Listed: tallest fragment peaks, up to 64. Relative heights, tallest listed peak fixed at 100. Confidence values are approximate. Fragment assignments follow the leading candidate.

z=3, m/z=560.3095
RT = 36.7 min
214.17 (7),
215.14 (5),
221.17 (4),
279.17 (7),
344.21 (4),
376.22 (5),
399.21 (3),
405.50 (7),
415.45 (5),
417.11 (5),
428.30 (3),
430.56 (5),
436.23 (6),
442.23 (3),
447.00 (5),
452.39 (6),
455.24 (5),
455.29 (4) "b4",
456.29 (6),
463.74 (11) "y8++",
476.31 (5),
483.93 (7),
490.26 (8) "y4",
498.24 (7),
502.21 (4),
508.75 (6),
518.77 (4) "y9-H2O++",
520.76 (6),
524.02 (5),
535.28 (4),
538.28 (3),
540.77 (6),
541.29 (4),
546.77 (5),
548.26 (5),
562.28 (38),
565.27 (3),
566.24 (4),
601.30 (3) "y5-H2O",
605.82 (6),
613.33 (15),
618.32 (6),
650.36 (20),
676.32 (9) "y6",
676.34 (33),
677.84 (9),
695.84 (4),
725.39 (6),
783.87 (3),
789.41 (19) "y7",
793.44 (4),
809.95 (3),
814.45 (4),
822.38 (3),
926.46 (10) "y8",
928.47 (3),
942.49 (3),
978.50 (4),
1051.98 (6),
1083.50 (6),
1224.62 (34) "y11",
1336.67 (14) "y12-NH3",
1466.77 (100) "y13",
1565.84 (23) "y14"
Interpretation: LVLEVAQHLGEDTVR - near certain
Calculated monoisotopic mass: 1677.9050 Da | Precursor error: +1.0 ppm | Bond coverage: 7 of 14 | Order not shown by the fragments: L3-E4, V5-Q7, G10-E11, D12-R15

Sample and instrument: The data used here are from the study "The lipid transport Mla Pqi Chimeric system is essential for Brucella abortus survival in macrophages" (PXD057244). The origin of the sample is Brucella abortus. Sample conditions: material: cell lysate; extract: Strep-tag affinity pull-down of MpcA (MagStrep XT beads). The protease here was trypsin. Analysis was carried out on timsTOF Pro.